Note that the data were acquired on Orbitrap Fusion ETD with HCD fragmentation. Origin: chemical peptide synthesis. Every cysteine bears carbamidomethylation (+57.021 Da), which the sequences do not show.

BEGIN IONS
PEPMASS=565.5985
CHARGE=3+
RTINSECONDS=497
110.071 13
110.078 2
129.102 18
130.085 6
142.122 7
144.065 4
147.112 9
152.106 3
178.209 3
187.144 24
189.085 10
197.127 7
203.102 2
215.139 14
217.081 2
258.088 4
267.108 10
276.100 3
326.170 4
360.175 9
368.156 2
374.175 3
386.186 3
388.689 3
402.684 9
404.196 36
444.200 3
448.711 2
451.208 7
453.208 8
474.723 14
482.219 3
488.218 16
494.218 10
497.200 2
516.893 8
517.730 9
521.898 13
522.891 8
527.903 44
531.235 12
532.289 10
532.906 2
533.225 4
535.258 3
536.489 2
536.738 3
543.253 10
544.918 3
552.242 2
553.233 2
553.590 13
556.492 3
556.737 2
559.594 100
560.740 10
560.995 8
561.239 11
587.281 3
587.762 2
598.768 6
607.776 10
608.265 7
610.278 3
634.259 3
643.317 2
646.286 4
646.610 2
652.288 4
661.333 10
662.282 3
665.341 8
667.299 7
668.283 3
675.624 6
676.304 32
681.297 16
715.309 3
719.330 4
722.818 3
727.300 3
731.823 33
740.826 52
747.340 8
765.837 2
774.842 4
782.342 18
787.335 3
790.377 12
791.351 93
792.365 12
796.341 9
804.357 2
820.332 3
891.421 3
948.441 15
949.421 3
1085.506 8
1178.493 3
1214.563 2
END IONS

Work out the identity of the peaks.
147.112 [y1+] | 404.196 [y3+] | 532.289 [y4+] | 661.333 [y5+] | 790.377 [y6+] | 891.421 [y7+] | 948.441 [y8+] | 474.723 [y8++] | 1085.506 [y9+] | 543.253 [y9++] | 607.776 [y10++] | 676.304 [y11++] | 451.208 [y11+++] | 740.826 [y12++] | 494.218 [y12+++] | 791.351 [y13++] | 527.903 [y13+++] | 215.139 [b2+] | 610.278 [b5+] | 747.340 [b6+] | 374.175 [b6++] | 804.357 [b7+] | 402.684 [b7++] | 453.208 [b8++] | 517.730 [b9++] | 774.842 [b13++] | 129.102 [y1-H2O+] | 130.085 [y1-NH3+] | 386.186 [y3-H2O+] | 643.317 [y5-H2O+] | 598.768 [y10-H2O++] | 667.299 [y11-H2O++] | 731.823 [y12-H2O++] | 782.342 [y13-H2O++] | 197.127 [b2-H2O+] | 326.170 [b3-H2O+] | 444.200 [b8-H2O++] | 765.837 [b13-H2O++] | 187.144 [a2+] | 559.594 [precursor-H2O+++] | 258.088 [internal-PC] | 267.108 [internal-EH] | 368.156 [internal-TEH] | 497.200 [internal-TEHE] | 110.071 [imm(H)]

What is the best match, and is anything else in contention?
LTEHEHGTEEKPCK [0.99]